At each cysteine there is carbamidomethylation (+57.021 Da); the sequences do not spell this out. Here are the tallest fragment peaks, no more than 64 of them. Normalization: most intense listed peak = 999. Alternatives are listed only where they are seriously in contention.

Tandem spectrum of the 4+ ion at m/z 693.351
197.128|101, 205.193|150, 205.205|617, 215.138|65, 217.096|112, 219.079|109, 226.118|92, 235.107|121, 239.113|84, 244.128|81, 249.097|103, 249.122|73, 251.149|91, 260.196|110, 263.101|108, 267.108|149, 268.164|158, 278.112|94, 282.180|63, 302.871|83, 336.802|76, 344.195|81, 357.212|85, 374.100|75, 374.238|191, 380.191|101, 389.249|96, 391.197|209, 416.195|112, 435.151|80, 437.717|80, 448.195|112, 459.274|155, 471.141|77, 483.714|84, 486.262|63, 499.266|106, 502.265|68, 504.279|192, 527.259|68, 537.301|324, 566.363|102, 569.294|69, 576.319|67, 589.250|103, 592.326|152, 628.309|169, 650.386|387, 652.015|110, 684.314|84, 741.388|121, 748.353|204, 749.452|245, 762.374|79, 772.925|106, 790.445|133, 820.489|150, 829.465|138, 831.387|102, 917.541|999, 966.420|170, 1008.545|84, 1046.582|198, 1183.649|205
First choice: FDKIEDM[Oxidation]AM[Oxidation]LTFLHEPAVLYNLK, probability 0.99
Modifications: oxidation on M7 and oxidation on M9; Formula: C127H196N28O37S2; Calculated mass: 2769.3758 Da; Share of listed intensity explained: 67%; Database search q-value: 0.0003; Observed mass: 2769.375 Da; Order taken from the database: F1-D2, E5-D6, T11-L13, L22-K23
Identified fragments:
m/z 197.13: internal-LT-H2O
m/z 215.14: internal-LT
m/z 219.08: internal-M[Oxidation]A
m/z 235.11: a2
m/z 239.11: internal-HE-CO
m/z 244.13: b4-NH3(2+)
m/z 249.10: internal-HE-H2O
m/z 249.12: internal-TF
m/z 251.15: internal-LH
m/z 260.20: y2
m/z 263.10: b2
m/z 267.11: internal-HE
m/z 268.16: internal-PAV
m/z 278.11: internal-YN
m/z 357.21: y3-NH3
m/z 374.24: y3
m/z 380.19: internal-LHE
m/z 391.20: b3
m/z 448.20: b7(2+)
m/z 459.27: y8(2+)
m/z 483.71: b8(2+)
m/z 499.27: internal-TFLH
m/z 504.28: b4
m/z 527.26: internal-FLHE
m/z 537.30: y4
m/z 592.33: y10(2+)
m/z 650.39: y5
m/z 748.35: b6
m/z 749.45: y6
m/z 772.93: y13(2+)
m/z 820.49: y7
m/z 829.47: y14(2+)
m/z 831.39: b7-CH4SO
m/z 917.54: y8
m/z 966.42: b8
m/z 1046.58: y9
m/z 1183.65: y10

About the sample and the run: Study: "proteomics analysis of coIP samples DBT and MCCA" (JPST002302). Organism(s): Mus musculus. The digest was prepared with trypsin. Acquisition: HCD on Q Exactive.